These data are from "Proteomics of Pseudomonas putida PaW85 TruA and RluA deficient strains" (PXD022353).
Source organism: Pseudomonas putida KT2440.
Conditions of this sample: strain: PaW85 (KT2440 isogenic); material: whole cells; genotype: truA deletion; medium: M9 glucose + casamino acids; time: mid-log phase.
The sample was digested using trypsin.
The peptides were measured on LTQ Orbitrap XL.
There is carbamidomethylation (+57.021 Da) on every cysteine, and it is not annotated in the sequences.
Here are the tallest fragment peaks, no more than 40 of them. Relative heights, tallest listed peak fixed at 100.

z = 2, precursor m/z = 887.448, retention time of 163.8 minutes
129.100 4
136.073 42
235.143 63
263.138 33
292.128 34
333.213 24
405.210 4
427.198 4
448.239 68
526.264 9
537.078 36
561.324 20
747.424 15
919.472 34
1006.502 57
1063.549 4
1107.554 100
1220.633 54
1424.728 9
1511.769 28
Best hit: VYSGFLTSGDSVIN(deam)SVK
Probability: 0.99
Molecular formula: C79H124N18O28; Calculated mass: 1772.8832 Da; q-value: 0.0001; From protein: Elongation factor G 1 (fusA, Q88QN8); Protein positions: 347-363; Taxon: Pseudomonas putida; Observed mass: 1772.881 Da
Identified fragments: 136.073 (Y immonium), 235.143 (a2), 263.138 (b2), 292.128 (internal-SGF), 333.213 (y3), 405.210 (internal-SGFL), 448.239 (y4), 561.324 (y5), 747.424 (y7), 919.472 (y9), 1006.502 (y10), 1107.554 (y11), 1220.633 (y12), 1424.728 (y14), 1511.769 (y15)